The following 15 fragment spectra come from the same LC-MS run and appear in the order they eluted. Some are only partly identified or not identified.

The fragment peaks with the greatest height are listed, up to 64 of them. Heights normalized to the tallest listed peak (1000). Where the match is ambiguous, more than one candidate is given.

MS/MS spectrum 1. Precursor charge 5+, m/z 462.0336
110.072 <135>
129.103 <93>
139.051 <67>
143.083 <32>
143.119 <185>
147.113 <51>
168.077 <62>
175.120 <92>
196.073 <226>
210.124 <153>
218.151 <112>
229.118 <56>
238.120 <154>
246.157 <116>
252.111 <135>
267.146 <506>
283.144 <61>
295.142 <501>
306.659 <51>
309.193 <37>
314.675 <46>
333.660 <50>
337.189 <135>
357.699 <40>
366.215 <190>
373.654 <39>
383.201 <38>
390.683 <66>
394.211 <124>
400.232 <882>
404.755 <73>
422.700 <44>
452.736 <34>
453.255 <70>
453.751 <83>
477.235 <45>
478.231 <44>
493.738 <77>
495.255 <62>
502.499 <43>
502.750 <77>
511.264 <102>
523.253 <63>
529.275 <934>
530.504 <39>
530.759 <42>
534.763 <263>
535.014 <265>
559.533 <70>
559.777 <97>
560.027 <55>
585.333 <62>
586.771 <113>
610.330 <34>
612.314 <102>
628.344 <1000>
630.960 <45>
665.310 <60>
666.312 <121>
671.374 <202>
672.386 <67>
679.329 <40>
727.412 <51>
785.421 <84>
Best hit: AVEVRGHEAGKGEPEEGRGDAR
Confidence: 0.60
Fragment matches:
imm. H 110.07
a2 143.12
y1 175.12
y2 246.16
y9^2+ 493.74
y11^2+ 586.77
y13^2+ 679.33

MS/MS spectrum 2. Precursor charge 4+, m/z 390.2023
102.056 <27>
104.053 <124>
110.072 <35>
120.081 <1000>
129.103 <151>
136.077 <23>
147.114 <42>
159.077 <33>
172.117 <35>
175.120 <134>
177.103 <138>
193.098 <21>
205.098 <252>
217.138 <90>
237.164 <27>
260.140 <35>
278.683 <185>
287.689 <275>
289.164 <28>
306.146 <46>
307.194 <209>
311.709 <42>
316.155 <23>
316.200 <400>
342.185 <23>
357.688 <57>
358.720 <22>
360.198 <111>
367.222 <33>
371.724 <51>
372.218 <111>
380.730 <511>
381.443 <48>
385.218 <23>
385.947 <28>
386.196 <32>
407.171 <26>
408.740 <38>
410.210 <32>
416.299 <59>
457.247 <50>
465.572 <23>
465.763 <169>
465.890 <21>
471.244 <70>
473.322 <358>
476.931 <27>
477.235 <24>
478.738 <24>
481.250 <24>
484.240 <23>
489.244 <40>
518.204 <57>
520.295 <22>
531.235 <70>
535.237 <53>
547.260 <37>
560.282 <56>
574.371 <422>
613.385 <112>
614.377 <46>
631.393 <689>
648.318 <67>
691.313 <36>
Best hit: KKEDTHKMAEANR
Confidence: 0.90
Monoisotopic mass: 1556.7729 Da
Protein match: Small ribosomal subunit protein uS7 (rpsG, A0A8S0XVA0)
Fragment matches:
imm. E 102.06
imm. M 104.05
imm. H 110.07
b2^2+ 129.10
y1 175.12
y2 289.16
y3 360.20
precursor-NH3^4+ 385.95
precursor-NH3^4+ iso1 386.20
y7^2+ 410.21
y12^3+ 477.24
y8^2+ 478.74
b4-NH3 484.24
y4 489.24
y5 560.28

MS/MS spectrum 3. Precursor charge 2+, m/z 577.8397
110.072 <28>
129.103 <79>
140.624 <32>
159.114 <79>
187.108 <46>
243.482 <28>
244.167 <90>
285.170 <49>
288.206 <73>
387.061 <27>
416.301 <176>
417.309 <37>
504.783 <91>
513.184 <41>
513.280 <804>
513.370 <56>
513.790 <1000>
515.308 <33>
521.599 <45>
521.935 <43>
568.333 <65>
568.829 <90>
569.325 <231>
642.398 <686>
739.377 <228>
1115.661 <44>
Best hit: AGRLDPELRK
Confidence: 0.90
Monoisotopic mass: 1153.6568 Da
Fragment matches:
y1-H2O 129.10
b3 285.17
y3 416.30
b9^2+ 504.78
b5 513.28
precursor-H2O^2+ 568.83
precursor-NH3^2+ 569.33
y5 642.40
b7 739.38

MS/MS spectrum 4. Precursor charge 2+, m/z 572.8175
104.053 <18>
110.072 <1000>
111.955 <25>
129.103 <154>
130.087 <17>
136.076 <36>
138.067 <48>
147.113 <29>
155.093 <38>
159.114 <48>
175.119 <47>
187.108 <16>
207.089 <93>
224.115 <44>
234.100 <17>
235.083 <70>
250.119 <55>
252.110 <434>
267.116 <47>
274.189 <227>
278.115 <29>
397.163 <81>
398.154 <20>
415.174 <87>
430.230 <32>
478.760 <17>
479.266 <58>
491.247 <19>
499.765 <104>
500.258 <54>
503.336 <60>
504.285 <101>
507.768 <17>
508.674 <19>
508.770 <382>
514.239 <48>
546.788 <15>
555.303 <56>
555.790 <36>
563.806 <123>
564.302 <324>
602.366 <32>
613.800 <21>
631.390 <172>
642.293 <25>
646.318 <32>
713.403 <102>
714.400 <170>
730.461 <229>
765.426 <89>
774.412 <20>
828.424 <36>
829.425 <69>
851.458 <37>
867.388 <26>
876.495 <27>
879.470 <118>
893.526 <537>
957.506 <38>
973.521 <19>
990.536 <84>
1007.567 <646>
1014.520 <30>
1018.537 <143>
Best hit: HNYVQSIRK
Confidence: 0.99
Monoisotopic mass: 1143.6149 Da
Protein match: Peptidase C26 (DEACI_1351, A0A8S0W2I0)
Fragment matches:
imm. H 110.07
y1-H2O 129.10
y1-NH3 130.09
imm. Y 136.08
y1 147.11
a2 224.12
b2-H2O 234.10
b2-NH3 235.08
int NY-CO 250.12
b2 252.11
int NY 278.12
b3-H2O 397.16
b3 415.17
b8-NH3^2+ 491.25
b8^2+ 499.77
y4 503.34
y8^2+ 504.29
b4 514.24
precursor-H2O^2+ 563.81
precursor-NH3^2+ 564.30
y5 631.39
y6 730.46
y7-NH3 876.50
y7 893.53
y8-NH3 990.54
y8 1007.57

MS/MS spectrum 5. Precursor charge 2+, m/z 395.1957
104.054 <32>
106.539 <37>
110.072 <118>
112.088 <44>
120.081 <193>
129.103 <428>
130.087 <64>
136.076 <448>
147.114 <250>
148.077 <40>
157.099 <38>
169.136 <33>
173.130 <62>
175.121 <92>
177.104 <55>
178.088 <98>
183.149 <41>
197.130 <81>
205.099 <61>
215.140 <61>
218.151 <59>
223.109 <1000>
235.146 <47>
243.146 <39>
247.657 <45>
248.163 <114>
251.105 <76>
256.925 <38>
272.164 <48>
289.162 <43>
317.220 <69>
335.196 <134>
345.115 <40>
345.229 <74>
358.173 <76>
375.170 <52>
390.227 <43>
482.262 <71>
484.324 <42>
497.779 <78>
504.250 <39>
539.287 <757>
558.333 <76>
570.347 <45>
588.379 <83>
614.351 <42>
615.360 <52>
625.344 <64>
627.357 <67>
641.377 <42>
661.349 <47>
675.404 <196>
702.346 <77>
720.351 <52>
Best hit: SYGFSTK
Confidence: 0.99
Monoisotopic mass: 788.3705 Da
Protein match: DUF2786 domain-containing protein (DEACI_2624, A0A8S0W3U3)
Fragment matches:
imm. F 120.08
y1-H2O 129.10
y1-NH3 130.09
imm. Y 136.08
y1 147.11
int GF-CO 177.10
int GF 205.10
a2 223.11
y2 248.16
b2 251.11
y3 335.20
y4 482.26
y5 539.29
y6 702.35

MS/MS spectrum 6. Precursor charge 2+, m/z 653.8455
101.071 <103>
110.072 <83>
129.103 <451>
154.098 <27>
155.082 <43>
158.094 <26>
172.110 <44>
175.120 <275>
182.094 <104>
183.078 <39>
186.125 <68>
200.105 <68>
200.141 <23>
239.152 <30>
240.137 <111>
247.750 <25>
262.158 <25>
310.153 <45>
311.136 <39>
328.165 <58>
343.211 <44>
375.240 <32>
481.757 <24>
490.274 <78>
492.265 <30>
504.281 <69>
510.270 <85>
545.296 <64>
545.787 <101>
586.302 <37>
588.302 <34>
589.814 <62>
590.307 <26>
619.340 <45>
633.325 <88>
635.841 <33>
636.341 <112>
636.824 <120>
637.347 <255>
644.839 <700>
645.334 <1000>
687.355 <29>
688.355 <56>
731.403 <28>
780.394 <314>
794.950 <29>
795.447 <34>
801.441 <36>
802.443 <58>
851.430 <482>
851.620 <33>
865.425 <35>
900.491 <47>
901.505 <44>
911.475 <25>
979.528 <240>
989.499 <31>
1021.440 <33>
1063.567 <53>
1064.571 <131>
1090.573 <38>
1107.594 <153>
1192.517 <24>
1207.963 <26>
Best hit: QAQKAFEELSR
Confidence: 0.99
Monoisotopic mass: 1305.6677 Da
Protein match: Nitroreductase (DEACI_2857, A0A8S0WQ45)
Fragment matches:
a1 101.07
y1-NH3 158.09
a2 172.11
y1 175.12
b2-H2O 182.09
b2-NH3 183.08
b2 200.11
int KA 200.14
y2 262.16
b3-H2O 310.15
b3-NH3 311.14
b3 328.17
y3 375.24
y8-NH3^2+ 481.76
y8^2+ 490.27
y4 504.28
b5-NH3 510.27
y9-H2O^2+ 545.30
y9-NH3^2+ 545.79
y10^2+ 589.81
y5 633.33
precursor-H2O^2+ 644.84
precursor-NH3^2+ 645.33
y6 780.39
y7 851.43
y8 979.53
y9-NH3 1090.57
y9 1107.59

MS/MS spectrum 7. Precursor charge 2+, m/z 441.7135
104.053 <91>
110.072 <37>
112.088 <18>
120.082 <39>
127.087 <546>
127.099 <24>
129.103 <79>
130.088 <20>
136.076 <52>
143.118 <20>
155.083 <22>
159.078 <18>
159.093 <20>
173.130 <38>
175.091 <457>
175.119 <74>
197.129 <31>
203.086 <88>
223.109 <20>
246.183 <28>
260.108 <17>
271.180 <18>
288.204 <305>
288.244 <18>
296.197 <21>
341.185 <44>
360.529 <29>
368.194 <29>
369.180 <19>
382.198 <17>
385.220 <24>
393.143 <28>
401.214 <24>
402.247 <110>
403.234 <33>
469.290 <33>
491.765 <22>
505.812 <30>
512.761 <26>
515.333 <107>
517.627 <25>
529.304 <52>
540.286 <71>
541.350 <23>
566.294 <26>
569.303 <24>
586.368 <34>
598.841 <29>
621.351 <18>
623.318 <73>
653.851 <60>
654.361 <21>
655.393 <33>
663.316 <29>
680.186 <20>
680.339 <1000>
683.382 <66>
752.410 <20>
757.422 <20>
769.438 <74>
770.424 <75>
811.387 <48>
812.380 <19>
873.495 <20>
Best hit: AMGGYDLR
Confidence: 0.99
Monoisotopic mass: 881.4065 Da
Protein match: Molybdopterin molybdenumtransferase (DEACI_1417, A0A8S0W7T0)
Fragment matches:
imm. M 104.05
imm. R-NH3 112.09
imm. Y 136.08
a2 175.09
y1 175.12
b2 203.09
b3 260.11
y2-NH3 271.18
y2 288.20
y3-H2O 385.22
int GGYD 393.14
y3 403.23
y4 566.29
y5 623.32
y6-NH3 663.32
y6 680.34
y7 811.39

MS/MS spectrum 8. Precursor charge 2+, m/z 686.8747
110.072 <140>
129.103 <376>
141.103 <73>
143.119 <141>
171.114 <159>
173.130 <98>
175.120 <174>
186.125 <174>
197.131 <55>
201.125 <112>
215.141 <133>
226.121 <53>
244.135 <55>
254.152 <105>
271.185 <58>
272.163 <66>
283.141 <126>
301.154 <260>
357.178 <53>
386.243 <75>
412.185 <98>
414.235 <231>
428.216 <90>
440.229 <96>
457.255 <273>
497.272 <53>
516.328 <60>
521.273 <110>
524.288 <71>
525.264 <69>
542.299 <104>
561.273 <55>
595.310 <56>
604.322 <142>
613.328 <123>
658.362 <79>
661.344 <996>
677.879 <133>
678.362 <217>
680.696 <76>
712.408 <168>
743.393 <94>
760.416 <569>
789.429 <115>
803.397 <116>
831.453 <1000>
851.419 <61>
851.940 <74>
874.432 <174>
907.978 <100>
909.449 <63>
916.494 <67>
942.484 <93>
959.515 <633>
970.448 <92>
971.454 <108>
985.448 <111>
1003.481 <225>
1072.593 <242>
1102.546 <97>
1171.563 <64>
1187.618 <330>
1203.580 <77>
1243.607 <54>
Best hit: GKDLQAVGFPNAR
Confidence: 0.99
Monoisotopic mass: 1371.7259 Da
Protein match: 4Fe-4S ferredoxin, iron-sulphur binding, conserved site (DEACI_0673, A0A8S0WLJ0)
Fragment matches:
int AV-CO 143.12
int AV 171.11
y1 175.12
b2 186.13
b3-H2O 283.14
b3 301.15
int DLQ 357.18
a4 386.24
b4 414.24
int DLQA 428.22
y4-NH3 440.23
y4 457.26
b5-H2O 524.29
b5-NH3 525.26
b5 542.30
y5 604.32
b6 613.33
y12^2+ 658.36
y6 661.34
precursor-H2O^2+ 677.88
precursor-NH3^2+ 678.36
b7 712.41
y7-NH3 743.39
y7 760.42
y8 831.45
b9 916.49
y9-NH3 942.48
y9 959.52
y10 1072.59
y11 1187.62

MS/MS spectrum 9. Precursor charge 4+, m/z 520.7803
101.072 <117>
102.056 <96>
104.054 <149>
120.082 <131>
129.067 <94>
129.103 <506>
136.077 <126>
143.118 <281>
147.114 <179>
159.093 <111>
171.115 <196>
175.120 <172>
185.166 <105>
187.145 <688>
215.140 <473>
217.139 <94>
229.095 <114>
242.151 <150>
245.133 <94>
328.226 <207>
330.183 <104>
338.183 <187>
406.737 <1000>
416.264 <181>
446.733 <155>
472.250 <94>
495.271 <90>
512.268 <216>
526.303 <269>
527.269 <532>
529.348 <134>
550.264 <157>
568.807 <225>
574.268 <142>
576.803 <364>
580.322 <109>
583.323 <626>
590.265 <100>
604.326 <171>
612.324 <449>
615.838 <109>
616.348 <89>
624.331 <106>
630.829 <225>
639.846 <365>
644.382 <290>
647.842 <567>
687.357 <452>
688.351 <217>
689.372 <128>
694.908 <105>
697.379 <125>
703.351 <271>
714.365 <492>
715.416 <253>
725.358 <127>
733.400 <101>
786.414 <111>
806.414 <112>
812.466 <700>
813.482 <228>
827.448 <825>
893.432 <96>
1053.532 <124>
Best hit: MNKAELVAAVAEKTDM[+15.9949]SKK
Confidence: 0.90
Monoisotopic mass: 2079.0704 Da
Protein match: Bacterial DNA-binding protein (DEACI_0534, A0A8S0X396)
Fragment matches:
imm. E 102.06
imm. M 104.05
y1-H2O 129.10
y1 147.11
int VAA 242.15
y9-CH4SO^2+ 495.27
y9^2+ 527.27
b5 574.27
y10^2+ 576.80
y11-CH4SO^2+ 580.32
y11^2+ 612.32
y12-CH4SO^2+ 615.84
y12^2+ 647.84
b6 687.36
y13^2+ 697.38
y6 725.36
b7 786.41
y9 1053.53
Likely also present: GGNPADILQR/2 at m/z 520.78, with y1 175.12, b3 229.10, y3 416.26, y4 529.35, y6 715.42, y7 812.47

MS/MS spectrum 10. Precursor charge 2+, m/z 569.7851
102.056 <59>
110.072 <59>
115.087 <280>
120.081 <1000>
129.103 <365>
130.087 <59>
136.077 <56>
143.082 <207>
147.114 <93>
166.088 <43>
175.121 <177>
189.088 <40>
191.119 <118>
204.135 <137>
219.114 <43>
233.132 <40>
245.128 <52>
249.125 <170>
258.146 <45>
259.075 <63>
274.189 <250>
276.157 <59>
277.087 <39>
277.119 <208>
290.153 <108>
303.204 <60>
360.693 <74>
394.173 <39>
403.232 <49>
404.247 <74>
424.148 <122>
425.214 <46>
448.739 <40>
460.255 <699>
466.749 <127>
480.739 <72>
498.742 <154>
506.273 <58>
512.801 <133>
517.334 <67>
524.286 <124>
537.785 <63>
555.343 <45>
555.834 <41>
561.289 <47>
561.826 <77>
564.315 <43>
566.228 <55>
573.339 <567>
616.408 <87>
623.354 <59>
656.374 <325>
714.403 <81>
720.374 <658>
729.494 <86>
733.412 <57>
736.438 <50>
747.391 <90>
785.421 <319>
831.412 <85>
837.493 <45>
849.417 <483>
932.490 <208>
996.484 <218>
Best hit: AAFEM[+15.9949]IGEVR
Confidence: 0.99
Monoisotopic mass: 1137.5488 Da
Protein match: Putative K(+)-stimulated pyrophosphate-energized sodium pump (hppA, A0A8S0VVN1)
Fragment matches:
imm. E 102.06
a2 115.09
imm. F 120.08
b2 143.08
y1 175.12
int AF-CO 191.12
int AF 219.11
int FE-CO 249.13
int EM[+15.9949]-H2O 259.08
y2 274.19
int EM[+15.9949] 277.09
int FE 277.12
b3 290.15
y6^2+ 360.69
y3 403.23
y7^2+ 425.21
y4 460.26
y8-CH4SO^2+ 466.75
y8^2+ 498.74
precursor-CH4SO^2+ 537.79
b5 566.23
y5 573.34
y6-CH4SO 656.37
y6 720.37
y7-CH4SO 785.42
y7-H2O 831.41
y7 849.42
y8-CH4SO 932.49
y8 996.48

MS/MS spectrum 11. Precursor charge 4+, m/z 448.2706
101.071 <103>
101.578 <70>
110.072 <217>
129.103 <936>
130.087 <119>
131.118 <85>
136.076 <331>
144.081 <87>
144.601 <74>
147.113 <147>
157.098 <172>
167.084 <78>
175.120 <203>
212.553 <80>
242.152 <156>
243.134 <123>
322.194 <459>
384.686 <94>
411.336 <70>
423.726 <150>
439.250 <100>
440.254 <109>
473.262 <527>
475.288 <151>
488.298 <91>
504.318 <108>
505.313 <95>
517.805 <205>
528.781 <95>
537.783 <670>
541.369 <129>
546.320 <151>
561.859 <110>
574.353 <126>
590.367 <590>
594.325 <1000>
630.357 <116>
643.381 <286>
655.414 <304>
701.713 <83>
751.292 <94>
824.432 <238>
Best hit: KIEAVKDLHLPAGSLAK
Confidence: 0.90
Monoisotopic mass: 1789.0462 Da
Protein match: DUF881 domain-containing protein (DEACI_0545, A0A8S0WVW5)
Fragment matches:
imm. H 110.07
y1-H2O 129.10
y1-NH3 130.09
y1 147.11
y7^2+ 322.19
y5 475.29
b9^2+ 517.81
b10^2+ 574.35
y7 643.38

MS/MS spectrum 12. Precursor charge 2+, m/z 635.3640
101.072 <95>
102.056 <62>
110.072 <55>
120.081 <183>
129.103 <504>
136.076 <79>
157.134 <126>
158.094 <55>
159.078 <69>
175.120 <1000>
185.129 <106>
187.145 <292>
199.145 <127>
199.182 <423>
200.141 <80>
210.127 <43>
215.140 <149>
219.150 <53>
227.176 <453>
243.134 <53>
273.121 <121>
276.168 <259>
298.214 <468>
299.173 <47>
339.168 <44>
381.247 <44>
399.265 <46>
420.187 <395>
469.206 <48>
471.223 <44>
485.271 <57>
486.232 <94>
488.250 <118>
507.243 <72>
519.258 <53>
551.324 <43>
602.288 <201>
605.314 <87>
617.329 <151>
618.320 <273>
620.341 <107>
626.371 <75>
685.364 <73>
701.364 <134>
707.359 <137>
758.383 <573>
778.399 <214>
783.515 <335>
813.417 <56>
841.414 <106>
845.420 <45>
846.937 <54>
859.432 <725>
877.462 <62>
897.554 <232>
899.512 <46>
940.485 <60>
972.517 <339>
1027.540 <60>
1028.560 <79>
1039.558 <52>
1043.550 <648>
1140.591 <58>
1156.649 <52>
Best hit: ILALTGVNPDTR
Confidence: 0.99
Monoisotopic mass: 1268.7089 Da
Protein match: Small ribosomal subunit protein uS13 (rpsM, A0A8S0Y203)
Fragment matches:
int LA-CO 157.13
y1-NH3 158.09
int TG 159.08
y1 175.12
int LA 185.13
a2 199.18
b2 227.18
y2 276.17
b3 298.21
int LALT 399.27
y4-NH3 471.22
y4 488.25
y5 602.29
y6 701.36
y7 758.38
y8-H2O 841.41
y8 859.43
y9 972.52
y10 1043.55
y11 1156.65
Likely also present: TIEGKDAIAQVASISASDK/3 at m/z 635.34, with b2 215.14, y5 507.24, y7 707.36, y8 778.40, y9 877.46, b10 1027.54

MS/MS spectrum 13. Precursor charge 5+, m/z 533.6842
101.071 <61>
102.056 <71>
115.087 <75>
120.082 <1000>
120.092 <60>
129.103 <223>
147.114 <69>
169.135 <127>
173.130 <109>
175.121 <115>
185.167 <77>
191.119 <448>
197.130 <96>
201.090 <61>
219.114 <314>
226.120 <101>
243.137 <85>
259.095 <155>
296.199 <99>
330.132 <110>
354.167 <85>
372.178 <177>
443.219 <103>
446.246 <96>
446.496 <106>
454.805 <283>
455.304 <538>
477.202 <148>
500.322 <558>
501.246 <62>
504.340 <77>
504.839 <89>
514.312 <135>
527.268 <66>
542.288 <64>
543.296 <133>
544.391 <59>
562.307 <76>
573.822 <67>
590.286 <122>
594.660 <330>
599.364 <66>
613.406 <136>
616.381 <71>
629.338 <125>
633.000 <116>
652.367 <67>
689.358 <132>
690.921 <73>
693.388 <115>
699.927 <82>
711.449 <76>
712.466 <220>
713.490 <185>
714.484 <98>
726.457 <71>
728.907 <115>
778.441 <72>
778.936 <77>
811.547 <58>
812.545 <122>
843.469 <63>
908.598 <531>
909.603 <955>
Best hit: KWVEPQDPEVAKAIELEENRQR
Confidence: 0.90
Monoisotopic mass: 2663.3667 Da
Protein match: Serine hydroxymethyltransferase (glyA, A0A8S0W6D0)
Fragment matches:
imm. Q 101.07
imm. E 102.06
y1 175.12
b4 543.30
y14^3+ 562.31
y15^3+ 594.66
y10^2+ 629.34
y16^3+ 633.00
y11^2+ 693.39
y12^2+ 728.91
y13^2+ 778.44
y13^2+ iso1 778.94
Likely also present: FAEEIVPVVIPQKK/3 at m/z 532.99, with y1 147.11, b2 219.11, b4 477.20, y4 500.32, b5 590.29, y5 613.41, b6 689.36, y7 811.55, y8 908.60

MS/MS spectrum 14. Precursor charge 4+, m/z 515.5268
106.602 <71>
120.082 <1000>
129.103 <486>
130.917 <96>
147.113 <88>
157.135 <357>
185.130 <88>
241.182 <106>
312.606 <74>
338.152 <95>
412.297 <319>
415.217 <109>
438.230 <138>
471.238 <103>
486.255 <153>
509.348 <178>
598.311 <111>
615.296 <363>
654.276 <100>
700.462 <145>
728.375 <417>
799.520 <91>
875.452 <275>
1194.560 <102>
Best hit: ALKVPLNEDGFFLEAHMK
Confidence: 0.99
Monoisotopic mass: 2058.0608 Da
Protein match: Dihydroprymidine dehydrogenase domain II, 4Fe-4S cluster (DEACI_4127, A0A8S0WRH5)
Fragment matches:
imm. F 120.08
y1-H2O 129.10
y1 147.11
a2 157.14
b2 185.13
b4 412.30
y3 415.22
y7^2+ 438.23
y4 486.26
b5 509.35
y5 615.30
y6 728.38
y7 875.45
y10 1194.56

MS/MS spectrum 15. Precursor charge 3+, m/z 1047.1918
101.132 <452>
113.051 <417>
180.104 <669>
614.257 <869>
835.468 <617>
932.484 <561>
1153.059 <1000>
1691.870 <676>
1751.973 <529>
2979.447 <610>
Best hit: IM[+15.9949]NSLFLPGSWADPGSAAVNYPYDPNKAK
Confidence: 0.60
Fragment matches:
int PGSWAD 614.26
b8 932.48
y22^2+ 1153.06
y16 1691.87

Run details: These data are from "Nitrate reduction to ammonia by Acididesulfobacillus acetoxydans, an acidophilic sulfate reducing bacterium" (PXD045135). The sample was sourced from Acididesulfobacillus acetoxydans. Acididesulfobacillus acetoxydans, an acidophilic sulfate reducer, was grown with nitrate or sulfate as electron acceptor to find enzymes of dissimilatory nitrate reduction to ammonium. Comparative proteomics of four biological replicates per condition was performed. Conditions of this sample: strain: DSM 29876; material: cells; medium: anoxic basal medium with glycerol and yeast extract; time: mid-exponential phase; treatment: sulfate as electron acceptor (20 mM sulfate). The enzyme used for digestion was trypsin. Which instrument and fragmentation? Orbitrap Exploris 480 and HCD.